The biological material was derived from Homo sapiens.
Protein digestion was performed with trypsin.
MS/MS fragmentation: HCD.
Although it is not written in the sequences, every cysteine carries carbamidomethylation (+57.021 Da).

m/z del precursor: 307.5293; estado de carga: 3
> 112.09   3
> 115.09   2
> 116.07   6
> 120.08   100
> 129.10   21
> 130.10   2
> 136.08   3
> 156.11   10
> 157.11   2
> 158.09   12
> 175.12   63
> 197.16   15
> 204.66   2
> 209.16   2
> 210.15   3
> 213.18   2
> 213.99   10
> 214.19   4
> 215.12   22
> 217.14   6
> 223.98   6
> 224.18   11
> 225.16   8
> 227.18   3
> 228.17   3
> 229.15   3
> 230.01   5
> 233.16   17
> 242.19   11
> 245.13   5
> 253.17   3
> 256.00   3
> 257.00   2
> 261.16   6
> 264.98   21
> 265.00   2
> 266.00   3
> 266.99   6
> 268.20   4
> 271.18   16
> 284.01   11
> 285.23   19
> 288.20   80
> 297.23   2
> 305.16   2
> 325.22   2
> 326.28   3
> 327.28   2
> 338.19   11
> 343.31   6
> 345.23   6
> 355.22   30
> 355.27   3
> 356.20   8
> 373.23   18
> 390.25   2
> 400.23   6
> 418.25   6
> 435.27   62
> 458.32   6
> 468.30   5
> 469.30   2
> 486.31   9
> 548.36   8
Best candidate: KLMIFLR, probability 99%
PTMs: none
Calculated mass: 919.5677 Da
Precursor mass error: -1.8 ppm
Share of listed intensity explained: 67%
Protein match: GTPase IMAP family member 2 (GIMAP2, Q9UG22)
Peak labels: 120.08 imm. F, 288.20 y2, 175.12 y1, 435.27 y3, 355.22 b3-H2O, 373.23 b3, 233.16 internal-IF-CO, 271.18 y2-NH3, 158.09 y1-NH3, 242.19 b2, 224.18 b2-H2O, 486.31 b4, 225.16 b2-NH3, 548.36 y4, 217.14 internal-LM-CO, 458.32 a4, 261.16 internal-IF, 345.23 a3, 418.25 y3-NH3, 245.13 internal-LM, 468.30 b4-H2O, 214.19 a2, 112.09 imm. R-NH3, 157.11 y1-H2O